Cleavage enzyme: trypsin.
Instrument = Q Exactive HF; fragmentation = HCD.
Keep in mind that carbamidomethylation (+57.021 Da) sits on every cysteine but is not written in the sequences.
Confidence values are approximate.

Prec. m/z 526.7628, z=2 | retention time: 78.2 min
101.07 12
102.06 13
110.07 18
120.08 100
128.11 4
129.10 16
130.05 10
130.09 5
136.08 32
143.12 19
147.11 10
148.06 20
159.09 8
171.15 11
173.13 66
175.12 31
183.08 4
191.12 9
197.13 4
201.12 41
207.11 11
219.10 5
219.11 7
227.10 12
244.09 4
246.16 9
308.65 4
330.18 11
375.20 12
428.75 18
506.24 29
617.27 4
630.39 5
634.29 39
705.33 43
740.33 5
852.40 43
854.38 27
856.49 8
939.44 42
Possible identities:
1) LSFAQMAER (99%)
PTMs: none
Chemical formula: C45H73N13O14S
Mass error: -1.0 ppm
Explained intensity: 66%
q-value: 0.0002
Order not shown by the fragments: A7-E8
Identified fragments: 101.07 imm(Q); 102.06 imm(E); 120.08 imm(F); 173.13 a2; 175.12 y1; 191.12 FA-CO internal; 201.12 b2; 219.11 FA internal; 308.65 y5-H2O²⁺; 330.18 b3-H2O; 375.20 y3; 506.24 y4; 617.27 y5-NH3; 634.29 y5; 705.33 y6; 852.40 y7; 939.44 y8